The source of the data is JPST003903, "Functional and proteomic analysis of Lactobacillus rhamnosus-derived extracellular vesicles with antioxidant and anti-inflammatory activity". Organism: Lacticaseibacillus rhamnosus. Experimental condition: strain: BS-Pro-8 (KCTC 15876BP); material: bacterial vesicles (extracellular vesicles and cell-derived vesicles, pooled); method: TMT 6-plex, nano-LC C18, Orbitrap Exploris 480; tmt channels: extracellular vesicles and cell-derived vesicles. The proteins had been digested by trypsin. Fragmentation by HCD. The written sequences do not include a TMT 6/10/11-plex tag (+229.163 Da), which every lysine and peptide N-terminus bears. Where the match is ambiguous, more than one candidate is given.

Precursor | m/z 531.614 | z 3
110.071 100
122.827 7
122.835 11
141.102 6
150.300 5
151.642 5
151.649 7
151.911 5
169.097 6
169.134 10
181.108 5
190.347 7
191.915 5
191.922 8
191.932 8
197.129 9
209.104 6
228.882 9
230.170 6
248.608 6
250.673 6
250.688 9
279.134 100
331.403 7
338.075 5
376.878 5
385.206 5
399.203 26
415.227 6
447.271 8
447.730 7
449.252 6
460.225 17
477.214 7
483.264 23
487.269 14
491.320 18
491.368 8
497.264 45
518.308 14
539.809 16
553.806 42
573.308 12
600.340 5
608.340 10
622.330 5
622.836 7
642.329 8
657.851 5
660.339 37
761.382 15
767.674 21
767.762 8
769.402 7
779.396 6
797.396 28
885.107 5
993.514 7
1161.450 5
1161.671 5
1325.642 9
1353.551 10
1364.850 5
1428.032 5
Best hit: DDISHPVIHAPY
Match probability: 0.99
Close rivals: none found
Modified residues: only the fixed ones; Theoretical neutral mass: 1591.8197 Da; Explained intensity: 62%; Protein's organism: Lacticaseibacillus rhamnosus; Cleavage: one end was not made by the enzyme; Residues whose order the peaks leave open: D1-D2, P11-Y12
Peak identities:
H immonium	110.071
AP-CO internal	141.102
AP internal	169.097
PV-CO internal	169.134
HA-CO internal	181.108
PV internal	197.129
HA internal	209.104
whole tag	230.170
y2	279.134
b5(2+)	399.203
HPVI internal	447.271
b6(2+)	447.730
b2	460.225
b7(2+)	497.264
PVIHA internal	518.308
b8(2+)	553.806
b3	573.308
b9(2+)	622.330
b9(2+) iso1	622.836
b4-H2O	642.329
b10(2+)	657.851
b4	660.339
a5	769.402
b5-H2O	779.396
b5	797.396
b7	993.514